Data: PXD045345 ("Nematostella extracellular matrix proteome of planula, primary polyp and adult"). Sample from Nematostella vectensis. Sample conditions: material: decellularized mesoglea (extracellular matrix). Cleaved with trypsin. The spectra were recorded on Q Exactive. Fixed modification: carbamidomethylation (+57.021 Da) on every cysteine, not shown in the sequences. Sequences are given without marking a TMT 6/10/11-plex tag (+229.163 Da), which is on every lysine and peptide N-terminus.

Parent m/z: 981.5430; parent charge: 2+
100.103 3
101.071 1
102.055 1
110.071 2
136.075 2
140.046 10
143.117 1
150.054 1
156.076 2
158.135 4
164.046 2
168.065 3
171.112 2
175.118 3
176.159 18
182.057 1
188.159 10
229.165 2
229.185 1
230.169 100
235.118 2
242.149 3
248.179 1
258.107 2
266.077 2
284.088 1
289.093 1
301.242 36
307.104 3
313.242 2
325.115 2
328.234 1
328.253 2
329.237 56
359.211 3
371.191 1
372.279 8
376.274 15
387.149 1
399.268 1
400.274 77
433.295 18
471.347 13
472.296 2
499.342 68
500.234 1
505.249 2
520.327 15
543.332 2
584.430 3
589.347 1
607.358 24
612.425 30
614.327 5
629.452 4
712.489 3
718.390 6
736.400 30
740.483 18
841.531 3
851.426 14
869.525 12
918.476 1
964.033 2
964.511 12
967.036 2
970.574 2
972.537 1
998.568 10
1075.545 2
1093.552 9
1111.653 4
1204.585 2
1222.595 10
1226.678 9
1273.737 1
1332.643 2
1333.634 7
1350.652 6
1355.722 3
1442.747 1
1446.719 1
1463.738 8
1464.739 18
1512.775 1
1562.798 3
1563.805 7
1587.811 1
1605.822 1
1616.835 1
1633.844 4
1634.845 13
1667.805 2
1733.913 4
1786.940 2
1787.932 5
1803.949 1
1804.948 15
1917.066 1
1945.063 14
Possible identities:
1) VAVLQEELDESSGK - 0.99
Elemental formula: C79[13C]8H146N18[15N]2O30
Theoretical neutral mass: 1961.0723 Da
Backbone bonds with an ion: 13 of 13
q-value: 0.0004
Protein: Protein phosphatase 1 regulatory subunit 21 (NEMVEDRAFT_v1g165225, A7S1B5)
Residues: 75-88
Observed mass: 1961.071 Da
Order not fixed by the main ion series: none
Peak assignments:
- 101.071: imm. Q
- 102.055: imm. E
- 143.117: internal AV-CO
- 171.112: internal AV
- 230.169: whole tag
- 242.149: internal LQ
- 258.107: internal QE
- 301.242: a(1)
- 329.237: b(1)
- 371.191: internal LQE
- 372.279: a(2)
- 376.274: y(1)
- 387.149: internal QEE
- 400.274: b(2)
- 433.295: y(2)
- 471.347: a(3)
- 499.342: b(3)
- 500.234: internal LQEE
- 520.327: y(3)
- 584.430: a(4)
- 589.347: y(4)-H2O
- 607.358: y(4)
- 612.425: b(4)
- 712.489: a(5)
- 718.390: y(5)-H2O
- 736.400: y(5)
- 740.483: b(5)
- 841.531: a(6)
- 851.426: y(6)
- 869.525: b(6)
- 964.511: y(7)
- 970.574: a(7)
- 972.537: precursor-H2O++
- 998.568: b(7)
- 1075.545: y(8)-H2O
- 1093.552: y(8)
- 1111.653: b(8)
- 1204.585: y(9)-H2O
- 1222.595: y(9)
- 1226.678: b(9)
- 1332.643: y(10)-H2O
- 1333.634: y(10)-NH3
- 1350.652: y(10)
- 1355.722: b(10)
- 1442.747: b(11)
- 1446.719: y(11)-NH3
- 1463.738: y(11)
- 1562.798: y(12)
- 1633.844: y(13)